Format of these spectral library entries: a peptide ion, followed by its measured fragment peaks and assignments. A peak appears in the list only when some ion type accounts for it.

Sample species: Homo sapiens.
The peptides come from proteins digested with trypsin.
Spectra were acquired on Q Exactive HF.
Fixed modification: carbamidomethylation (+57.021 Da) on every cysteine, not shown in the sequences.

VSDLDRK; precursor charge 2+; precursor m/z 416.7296
```
112.088, 51 = Imm-R-NH3
129.103, 642 = y(1)-H2O
130.086, 47 = y(1)-NH3
147.114, 108 = y(1)
159.113, 357 = a(2)
187.107, 213 = b(2)
266.166, 44 = y(4)^2
284.125, 34 = b(3)-H2O
286.184, 24 = y(2)-NH3
302.137, 49 = b(3)
303.214, 293 = y(2)
323.681, 51 = y(5)^2
367.196, 236 = y(6)^2
407.723, 101 = precursor-H2O^2
408.220, 36 = precursor-NH3^2
531.324, 480 = y(4)
628.345, 37 = y(5)-H2O
646.352, 585 = y(5)
715.372, 50 = y(6)-H2O
733.384, 1000 = y(6)
```
Estimated confidence: firm